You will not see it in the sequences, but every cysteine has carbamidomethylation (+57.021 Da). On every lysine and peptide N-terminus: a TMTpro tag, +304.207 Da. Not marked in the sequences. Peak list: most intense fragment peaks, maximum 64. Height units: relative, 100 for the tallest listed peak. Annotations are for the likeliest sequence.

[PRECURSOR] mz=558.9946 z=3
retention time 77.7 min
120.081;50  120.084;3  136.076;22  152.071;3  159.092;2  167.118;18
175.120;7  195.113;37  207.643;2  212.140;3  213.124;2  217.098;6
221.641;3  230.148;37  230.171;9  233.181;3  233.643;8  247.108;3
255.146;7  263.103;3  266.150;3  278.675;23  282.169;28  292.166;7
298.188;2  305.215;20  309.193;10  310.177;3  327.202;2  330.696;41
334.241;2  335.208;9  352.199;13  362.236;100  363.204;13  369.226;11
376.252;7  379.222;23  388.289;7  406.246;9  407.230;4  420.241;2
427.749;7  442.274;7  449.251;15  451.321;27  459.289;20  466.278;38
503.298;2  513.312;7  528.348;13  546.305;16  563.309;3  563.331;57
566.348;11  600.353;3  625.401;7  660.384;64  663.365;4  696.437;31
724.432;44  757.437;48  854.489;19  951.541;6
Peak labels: 175.120: y1, 369.226: y3, 466.278: y4, 233.643: y4(2+), 563.331: y5, 282.169: y5(2+), 660.384: y6, 330.696: y6(2+), 757.437: y7, 379.222: y7(2+), 854.489: y8, 427.749: y8(2+), 951.541: y9, 362.236: b1, 459.289: b2, 724.432: b5, 255.146: y2-17, 352.199: y3-17, 449.251: y4-17, 546.305: y5-17, 334.241: a1, 528.348: a3, 696.437: a5, 167.118: int. PP-28, 195.113: int. PP, 266.150: int. PPA, 292.166: int. PPP, 363.204: int. PPPA, 305.215: intact tag
Ranking:
#1 GPPPAPPPPPPPPR (prob. 99%)
Formula: C74[13C]7H124N18[15N]2O18
Mass error: +2.5 ppm
Backbone bonds with an ion: 10 of 13
From protein: non-specific serine/threonine protein kinase (Lmtk3, F1LSB5)
Location: 771-784
Organism: Rattus norvegicus
Observed mass: 1673.962 Da

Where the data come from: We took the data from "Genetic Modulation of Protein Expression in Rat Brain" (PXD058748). The specimen is from Rattus norvegicus. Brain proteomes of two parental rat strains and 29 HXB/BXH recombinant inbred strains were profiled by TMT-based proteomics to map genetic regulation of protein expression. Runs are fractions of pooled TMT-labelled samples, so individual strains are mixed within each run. Experimental condition: material: whole brain. Protein digestion was performed with trypsin. Acquisition: HCD on Orbitrap Fusion.